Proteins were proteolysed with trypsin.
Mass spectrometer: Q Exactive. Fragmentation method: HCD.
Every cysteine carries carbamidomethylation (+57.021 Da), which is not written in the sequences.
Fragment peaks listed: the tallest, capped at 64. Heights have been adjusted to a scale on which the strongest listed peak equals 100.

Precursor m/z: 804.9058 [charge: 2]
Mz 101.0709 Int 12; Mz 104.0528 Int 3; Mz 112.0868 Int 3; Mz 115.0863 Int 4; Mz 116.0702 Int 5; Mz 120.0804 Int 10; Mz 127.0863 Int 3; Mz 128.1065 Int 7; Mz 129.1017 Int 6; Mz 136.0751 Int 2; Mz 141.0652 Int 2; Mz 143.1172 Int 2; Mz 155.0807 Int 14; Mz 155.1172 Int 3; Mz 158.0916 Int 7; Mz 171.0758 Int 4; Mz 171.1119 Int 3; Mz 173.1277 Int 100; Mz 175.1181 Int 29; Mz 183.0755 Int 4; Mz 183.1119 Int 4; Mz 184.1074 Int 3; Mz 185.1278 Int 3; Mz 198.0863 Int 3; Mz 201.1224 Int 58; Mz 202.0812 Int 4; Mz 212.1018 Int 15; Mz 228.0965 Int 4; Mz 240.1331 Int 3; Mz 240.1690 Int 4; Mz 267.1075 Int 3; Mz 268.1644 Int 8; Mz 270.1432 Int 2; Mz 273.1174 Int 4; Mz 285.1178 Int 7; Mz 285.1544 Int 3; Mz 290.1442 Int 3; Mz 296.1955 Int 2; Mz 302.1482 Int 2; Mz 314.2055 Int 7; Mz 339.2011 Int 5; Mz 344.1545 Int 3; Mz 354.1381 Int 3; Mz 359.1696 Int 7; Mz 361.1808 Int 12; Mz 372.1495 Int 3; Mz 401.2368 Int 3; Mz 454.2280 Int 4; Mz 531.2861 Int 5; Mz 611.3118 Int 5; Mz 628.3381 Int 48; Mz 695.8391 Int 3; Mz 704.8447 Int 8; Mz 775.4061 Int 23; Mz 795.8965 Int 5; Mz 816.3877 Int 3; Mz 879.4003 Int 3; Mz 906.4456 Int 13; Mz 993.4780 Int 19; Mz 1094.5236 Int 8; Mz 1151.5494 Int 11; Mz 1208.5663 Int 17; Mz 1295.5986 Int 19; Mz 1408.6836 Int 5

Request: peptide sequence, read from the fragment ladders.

Neutral mass 1607.797 Da (precursor m/z 804.9058, 2+).

y ions, from the C-terminus, starting at water plus a proton (19.018):
y1 175.1181: +156.1003 = R
y2 290.1442: +115.0261 = D
y3 361.1808: +71.0366 = A
y5 531.2861: +170.1053 = a gap that may be A + V, or G + L/I (this step gives no order)
y6 628.3381: +97.0520 = P
y7 775.4061: +147.0680 = F
y8 906.4456: +131.0395 = M
y9 993.4780: +87.0324 = S
y10 1094.5236: +101.0456 = T
y11 1151.5494: +57.0258 = G
y12 1208.5663: +57.0169 = G
y13 1295.5986: +87.0323 = S
y14 1408.6836: +113.0850 = L/I
Subtracting the last y ion from MH+: 200.12 = a gap that may be L/I + S, or T + V (this step gives no order)

Reading the b ions from the N-terminus, with a proton (1.007) as the start:
b2 201.1224: +200.1151 = a gap that may be L/I + S, or T + V (this step gives no order)
b3 314.2055: +113.0831 = L/I
b4 401.2368: +87.0313 = S

Result: <gap 200.1151>LSGGTSMFP<gap 170.1053>ADR, incomplete where a mass is shown. Read L as L or I.

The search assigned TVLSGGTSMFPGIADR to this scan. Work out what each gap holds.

200.1151: TV, 200.116 by calculation
170.1053: GI, 170.106 by calculation
Its calculated mass is 1607.798 Da, and the precursor gives 1607.797.

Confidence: 99%
What each peak is: 175.1181 = y1 | 290.1442 = y2 | 361.1808 = y3 | 531.2861 = y5 | 628.3381 = y6 | 775.4061 = y7 | 906.4456 = y8 | 993.4780 = y9 | 1094.5236 = y10 | 1151.5494 = y11 | 1208.5663 = y12 | 1295.5986 = y13 | 1408.6836 = y14 | 704.8447 = y14++ | 201.1224 = b2 | 314.2055 = b3 | 401.2368 = b4 | 158.0916 = y1-NH3 | 273.1174 = y2-NH3 | 344.1545 = y3-NH3 | 611.3118 = y6-NH3 | 695.8391 = y14-H2O++ | 183.1119 = b2-H2O | 296.1955 = b3-H2O | 816.3877 = b9-H2O | 173.1277 = a2 | 795.8965 = parent-H2O++ | 127.0863 = int PG-CO | 143.1172 = int GI-CO | 155.0807 = int PG | 171.1119 = int GI | 185.1278 = int IA | 202.0812 = int SGG | 268.1644 = int PGI | 302.1482 = int FPG | 339.2011 = int PGIA | 454.2280 = int PGIAD | 104.0528 = imm(M) | 112.0868 = imm(R-NH3) | 120.0804 = imm(F)